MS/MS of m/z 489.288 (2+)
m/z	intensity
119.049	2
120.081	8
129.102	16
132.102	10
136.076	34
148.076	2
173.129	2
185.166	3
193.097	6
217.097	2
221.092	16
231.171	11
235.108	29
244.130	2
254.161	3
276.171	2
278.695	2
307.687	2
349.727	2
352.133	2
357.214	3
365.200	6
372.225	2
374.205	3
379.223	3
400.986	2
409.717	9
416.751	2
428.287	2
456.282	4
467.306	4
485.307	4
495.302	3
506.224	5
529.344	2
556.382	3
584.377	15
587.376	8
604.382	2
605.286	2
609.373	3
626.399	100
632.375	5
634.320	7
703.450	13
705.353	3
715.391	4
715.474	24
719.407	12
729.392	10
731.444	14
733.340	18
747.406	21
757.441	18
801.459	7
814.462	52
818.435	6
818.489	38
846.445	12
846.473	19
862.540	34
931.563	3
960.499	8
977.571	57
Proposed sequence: DFKDKIVL
Probability: 99%
Close rivals: nothing close
Mods: none; Molecular formula: C46H76N10O13; Intensity explained: 38%; Bond coverage: 7 of 7; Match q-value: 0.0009; Organism: Homo sapiens; Neutral mass: 976.561 Da; Order not fixed by the main ion series: none
Assignments:
119.049	2	unassigned
120.081	8	imm F
129.102	16	unassigned
132.102	10	y1
136.076	34	unassigned
148.076	2	unassigned
173.129	2	unassigned
185.166	3	unassigned
193.097	6	unassigned
217.097	2	unassigned
221.092	16	unassigned
231.171	11	y2
235.108	29	a2
244.130	2	unassigned
254.161	3	unassigned
276.171	2	unassigned
278.695	2	unassigned
307.687	2	unassigned
349.727	2	y6-NH3 2+
352.133	2	unassigned
357.214	3	internal-DKI
365.200	6	b6-H2O 2+
372.225	2	internal-KDK
374.205	3	b6 2+
379.223	3	unassigned
400.986	2	unassigned
409.717	9	unassigned
416.751	2	unassigned
428.287	2	unassigned
456.282	4	internal-DKIV
467.306	4	unassigned
485.307	4	internal-KDKI
495.302	3	unassigned
506.224	5	b4
529.344	2	unassigned
556.382	3	unassigned
584.377	15	unassigned
587.376	8	y5
604.382	2	unassigned
605.286	2	unassigned
609.373	3	unassigned
626.399	100	unassigned
632.375	5	unassigned
634.320	7	b5
703.450	13	unassigned
705.353	3	unassigned
715.391	4	unassigned
715.474	24	y6
719.407	12	a6
729.392	10	b6-H2O
731.444	14	unassigned
733.340	18	unassigned
747.406	21	b6
757.441	18	unassigned
801.459	7	unassigned
814.462	52	unassigned
818.435	6	unassigned
818.489	38	unassigned
846.445	12	unassigned
846.473	19	b7
862.540	34	y7
931.563	3	unassigned
960.499	8	unassigned
977.571	57	p
Likely also present: YGMPRQIL (2+, m/z 489.27): 221.09 b2; 352.13 b3; 529.34 y4; 605.29 b5; 626.40 y5; 757.44 y6; 814.46 y7

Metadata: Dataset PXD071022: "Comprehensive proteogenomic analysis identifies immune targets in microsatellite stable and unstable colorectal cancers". The sample was obtained from Homo sapiens. Conditions of this sample: material: primary tumor tissue (colon); clinical group: colorectal signet ring cell carcinoma; extract: HLA class I peptides (W6/32 immunoprecipitation). No protease digestion was performed before the peptides were measured. The instrument was Orbitrap Ascend.